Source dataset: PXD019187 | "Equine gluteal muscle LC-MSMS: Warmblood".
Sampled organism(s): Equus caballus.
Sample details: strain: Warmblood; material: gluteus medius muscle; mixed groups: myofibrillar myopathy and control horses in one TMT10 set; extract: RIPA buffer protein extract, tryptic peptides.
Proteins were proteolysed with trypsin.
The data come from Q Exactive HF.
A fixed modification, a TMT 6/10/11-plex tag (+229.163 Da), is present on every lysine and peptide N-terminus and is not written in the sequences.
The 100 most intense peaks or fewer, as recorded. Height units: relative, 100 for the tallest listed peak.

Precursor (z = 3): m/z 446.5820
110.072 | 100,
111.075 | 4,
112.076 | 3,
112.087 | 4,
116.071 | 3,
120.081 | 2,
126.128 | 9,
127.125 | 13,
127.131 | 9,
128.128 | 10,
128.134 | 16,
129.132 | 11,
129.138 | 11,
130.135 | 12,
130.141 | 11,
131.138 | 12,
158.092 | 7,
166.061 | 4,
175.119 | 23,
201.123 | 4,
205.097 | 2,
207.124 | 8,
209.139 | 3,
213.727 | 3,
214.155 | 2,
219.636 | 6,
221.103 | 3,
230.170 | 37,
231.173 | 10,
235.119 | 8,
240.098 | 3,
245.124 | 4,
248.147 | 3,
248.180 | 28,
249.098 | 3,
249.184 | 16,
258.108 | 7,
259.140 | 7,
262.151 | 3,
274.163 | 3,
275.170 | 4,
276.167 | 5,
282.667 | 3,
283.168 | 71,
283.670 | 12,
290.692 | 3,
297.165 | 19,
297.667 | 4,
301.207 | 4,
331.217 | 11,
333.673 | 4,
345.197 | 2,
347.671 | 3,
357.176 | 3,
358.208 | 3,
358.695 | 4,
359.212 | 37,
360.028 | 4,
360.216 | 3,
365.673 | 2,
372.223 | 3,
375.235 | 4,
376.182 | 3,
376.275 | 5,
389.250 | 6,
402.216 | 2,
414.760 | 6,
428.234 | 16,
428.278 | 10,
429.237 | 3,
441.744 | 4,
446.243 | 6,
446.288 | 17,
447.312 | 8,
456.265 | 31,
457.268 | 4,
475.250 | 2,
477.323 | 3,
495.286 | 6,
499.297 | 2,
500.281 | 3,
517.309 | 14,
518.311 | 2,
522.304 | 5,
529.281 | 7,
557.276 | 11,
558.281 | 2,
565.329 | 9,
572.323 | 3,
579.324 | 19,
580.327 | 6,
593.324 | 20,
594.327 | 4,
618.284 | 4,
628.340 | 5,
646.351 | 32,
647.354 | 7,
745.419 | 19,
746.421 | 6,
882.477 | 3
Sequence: EPHVEQITR [firm]
PTMs: only the fixed ones
Formula: C55[13C]4H97N16[15N]O18
Protein: Peroxynitrite isomerase THAP4 (THAP4, A0A9L0STD9)
Residues: 539-547
Residues the ladder does not order: none
What each peak is: 175.119 [y1], 276.167 [y2], 389.250 [y3], 517.309 [y4], 646.351 [y5], 745.419 [y6], 882.477 [y7], 441.744 [y7^2], 359.212 [b1], 456.265 [b2], 593.324 [b3], 297.165 [b3^2], 475.250 [b6^2], 158.092 [y1-NH3], 259.140 [y2-NH3], 372.223 [y3-NH3], 499.297 [y4-H2O], 500.281 [y4-NH3], 628.340 [y5-H2O], 402.216 [b5-H2O^2], 331.217 [a1], 565.329 [a3], 207.124 [int PH-CO], 235.119 [int PH], 240.098 [int EQ-H2O], 258.108 [int EQ], 357.176 [int VEQ], 110.072 [imm H], 112.087 [imm R-NH3], 230.170 [whole tag], 126.128 [tag reporter], 127.125 [tag reporter], 127.131 [tag reporter], 128.128 [tag reporter], 128.134 [tag reporter], 129.132 [tag reporter], 129.138 [tag reporter], 130.135 [tag reporter], 130.141 [tag reporter], 131.138 [tag reporter], 111.075 [imm H iso1], 231.173 [whole tag iso1], 297.667 [b3^2 iso1], 360.216 [b1 iso1], 457.268 [b2 iso1], 518.311 [y4 iso1], 594.327 [b3 iso1], 647.354 [y5 iso1], 746.421 [y6 iso1]